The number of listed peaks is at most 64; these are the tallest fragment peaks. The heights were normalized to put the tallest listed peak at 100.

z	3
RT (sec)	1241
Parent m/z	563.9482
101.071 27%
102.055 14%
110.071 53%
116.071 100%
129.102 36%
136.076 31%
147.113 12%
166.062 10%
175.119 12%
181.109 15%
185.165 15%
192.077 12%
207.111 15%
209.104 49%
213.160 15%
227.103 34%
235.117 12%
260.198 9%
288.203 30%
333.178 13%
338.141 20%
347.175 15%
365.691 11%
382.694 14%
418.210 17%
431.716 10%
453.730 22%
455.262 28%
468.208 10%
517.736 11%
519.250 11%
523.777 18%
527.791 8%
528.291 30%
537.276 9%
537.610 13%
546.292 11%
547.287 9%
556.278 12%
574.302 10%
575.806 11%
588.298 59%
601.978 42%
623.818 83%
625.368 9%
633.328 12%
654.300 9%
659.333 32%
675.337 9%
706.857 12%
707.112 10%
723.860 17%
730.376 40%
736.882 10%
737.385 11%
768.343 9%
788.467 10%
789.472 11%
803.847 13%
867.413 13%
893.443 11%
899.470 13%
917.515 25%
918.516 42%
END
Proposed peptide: VIVHMLSHEEAAEQP
How sure: 99%
Runners-up: none
Calculated monoisotopic mass: 1688.8192 Da | Precursor mass error: +2.1 ppm | Cleavages seen: 8 of 14 | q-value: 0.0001 | Source protein: KH domain protein (Amuc_1820, B2UN27) | Position in protein: 79-93 | Organism: Akkermansia muciniphila | Observed mass: 1688.823 Da | Stretches of unproven order: V1-I2, V3-H8
Marked peaks: 101.071 [imm Q], 102.055 [imm E], 110.071 [imm H], 116.071 [y1], 185.165 [a2], 213.160 [b2], 227.103 [y2-NH3], 523.777 [b9++], 588.298 [b10++], 623.818 [b11++], 659.333 [b12++], 723.860 [b13++], 917.515 [b8]

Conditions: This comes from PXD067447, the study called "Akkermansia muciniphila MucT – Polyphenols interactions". The analysed material came from Akkermansia muciniphila ATCC BAA-835. The proteins underwent trypsin digestion. Which instrument and fragmentation? Orbitrap Exploris 480 and HCD.